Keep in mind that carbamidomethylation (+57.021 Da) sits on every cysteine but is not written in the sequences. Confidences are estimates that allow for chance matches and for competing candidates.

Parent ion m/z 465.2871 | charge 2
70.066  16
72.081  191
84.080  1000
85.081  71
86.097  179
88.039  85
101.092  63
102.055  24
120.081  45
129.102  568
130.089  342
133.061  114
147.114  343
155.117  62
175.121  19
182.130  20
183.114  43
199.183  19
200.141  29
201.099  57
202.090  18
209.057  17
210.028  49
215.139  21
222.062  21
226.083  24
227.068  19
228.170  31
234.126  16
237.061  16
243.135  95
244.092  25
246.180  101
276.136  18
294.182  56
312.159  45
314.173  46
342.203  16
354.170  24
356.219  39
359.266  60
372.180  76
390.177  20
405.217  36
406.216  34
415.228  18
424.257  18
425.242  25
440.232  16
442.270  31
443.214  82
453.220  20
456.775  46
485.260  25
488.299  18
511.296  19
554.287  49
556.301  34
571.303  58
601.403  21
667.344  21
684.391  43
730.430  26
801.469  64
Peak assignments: {"y_1 +K": 147.114, "y_2 +V": 246.180, "y_3 +L": 359.266, "y_4 +E": 488.299, "y_5 +L": 601.403, "y_6 +E": 730.430, "y_7 +A": 801.469, "b_2 +KA": 200.141, "b_4 +EL": 442.270, "b_5 +E": 571.303, "b_6 +L": 684.391, "y_1-H2O": 129.102, "y_1-NH3": 130.089, "y_2-H2O": 228.170, "b_2-H2O": 182.130, "b_2-NH3": 183.114, "b_3-NH3": 312.159, "b_4-H2O": 424.257, "b_4-NH3": 425.242, "b_5-NH3": 554.287, "precursor-NH3++": 456.775, "int AEL": 314.173, "int ELV": 342.203, "int LEL": 356.219, "int AELE": 443.214, "int ELEL": 485.260, "immonium V": 72.081, "immonium K-NH3": 84.080, "immonium L/I": 86.097, "immonium E": 102.055}
Best hit: KAELELVK (confidence 99%)
Modifications: none
Formula: C42H76N10O13
Theoretical neutral mass: 928.5593 Da
Intensity explained: 74%
Backbone bonds with an ion: 7 of 7
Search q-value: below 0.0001
Protein: Choline binding protein A (cbpA, A0A0H2US50)
Organism: Streptococcus pneumoniae
Neutral mass: 928.560 Da
Stretches of unproven order: none

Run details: The study covers Streptococcus pneumoniae TIGR4 and Streptococcus pneumoniae D39. Conditions of this sample: strain: TIGR4; genotype: wild type; material: cell lysate; extract: size-exclusion fractions 4-5, >10 kDa, SDS-PAGE band. Digestion: trypsin. The data come from Q Exactive HF.